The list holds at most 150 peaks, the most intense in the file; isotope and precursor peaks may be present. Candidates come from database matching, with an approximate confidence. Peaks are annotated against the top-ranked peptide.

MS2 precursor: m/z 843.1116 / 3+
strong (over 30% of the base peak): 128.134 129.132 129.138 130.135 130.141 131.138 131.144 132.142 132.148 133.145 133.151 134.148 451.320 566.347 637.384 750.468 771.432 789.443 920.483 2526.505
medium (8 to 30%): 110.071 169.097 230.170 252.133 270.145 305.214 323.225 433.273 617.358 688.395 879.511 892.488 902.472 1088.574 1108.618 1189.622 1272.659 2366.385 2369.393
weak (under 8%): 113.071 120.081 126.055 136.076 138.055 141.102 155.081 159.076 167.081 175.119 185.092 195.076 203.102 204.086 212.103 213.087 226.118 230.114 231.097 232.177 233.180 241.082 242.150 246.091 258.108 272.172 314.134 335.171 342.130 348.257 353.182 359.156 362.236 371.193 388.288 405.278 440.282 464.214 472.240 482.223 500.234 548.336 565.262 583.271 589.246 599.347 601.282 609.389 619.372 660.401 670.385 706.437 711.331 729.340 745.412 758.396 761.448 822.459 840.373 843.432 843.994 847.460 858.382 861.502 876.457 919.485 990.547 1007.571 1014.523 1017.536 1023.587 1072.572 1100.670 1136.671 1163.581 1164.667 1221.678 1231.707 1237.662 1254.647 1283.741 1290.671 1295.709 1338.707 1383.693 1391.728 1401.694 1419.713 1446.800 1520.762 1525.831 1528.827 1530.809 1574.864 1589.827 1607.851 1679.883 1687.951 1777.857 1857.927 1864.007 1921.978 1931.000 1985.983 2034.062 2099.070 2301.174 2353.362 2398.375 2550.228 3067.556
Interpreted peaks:
tag reporter: 128.134
tag reporter: 129.132
tag reporter: 129.138
tag reporter: 130.135
tag reporter: 130.141
tag reporter: 131.138
tag reporter: 131.144
tag reporter: 132.142
tag reporter: 132.148
tag reporter: 133.145
tag reporter: 133.151
tag reporter: 134.148
internal-AP-28: 141.102
internal-SA: 159.076
internal-PS-18: 167.081
internal-AP: 169.097
internal-PS: 185.092
internal-TT: 203.102
internal-TQ-18: 212.103
internal-TE-18: 213.087
internal-TQ: 230.114
internal-TE: 231.097
internal-PAT-18: 252.133
internal-QE: 258.108
internal-PAT: 270.145
tag ion: 305.214
internal-QEI-18: 353.182
internal-ETQ: 359.156
b1: 362.236
internal-QEI: 371.193
a2: 405.278
b2: 433.273
y1: 451.320
internal-TQEI: 472.240
internal-PATTE: 500.234
y2-18: 548.336
y2: 566.347
b4-18: 599.347
internal-PATTET: 601.282
b4: 617.358
y3-18: 619.372
y3: 637.384
a5: 660.401
b5-18: 670.385
b5: 688.395
y4: 750.468
a6: 761.448
b6-18: 771.432
b6: 789.443
y5-18: 861.502
y5: 879.511
a7: 892.488
b7-18: 902.472
b7: 920.483
y6-17: 990.547
y6: 1007.571
b8: 1017.536
b9: 1088.574
y7: 1108.618
b10: 1189.622
y8: 1237.662
b11-18: 1272.659
b11: 1290.671
y9: 1338.707
b12-18: 1401.694
b12: 1419.713
b13: 1520.762
y12-18: 1589.827
y12: 1607.851
b15: 1777.857
Candidates, best first:
1) [TMTpro]-GAPSATMPATTETQEIADK[TMTpro] | 99%
Modifications: a TMTpro tag on the N-terminus and a TMTpro tag on K19; Precursor error: -0.1 ppm; Backbone bonds with an ion: 17 of 18; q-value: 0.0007; From protein: Cystatin-B (Cstb, P01041); Precursor neutral mass: 2526.313 Da

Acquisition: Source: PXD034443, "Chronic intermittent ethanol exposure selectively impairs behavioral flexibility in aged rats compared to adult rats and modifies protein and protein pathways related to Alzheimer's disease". Species sampled: Rattus norvegicus. Recorded for this sample: material: hippocampus; time: aged (70 weeks old at start); tmt mix: ethanol gavage and water gavage rats; fraction: 17. The proteins underwent trypsin digestion. MS instrument: Q Exactive HF.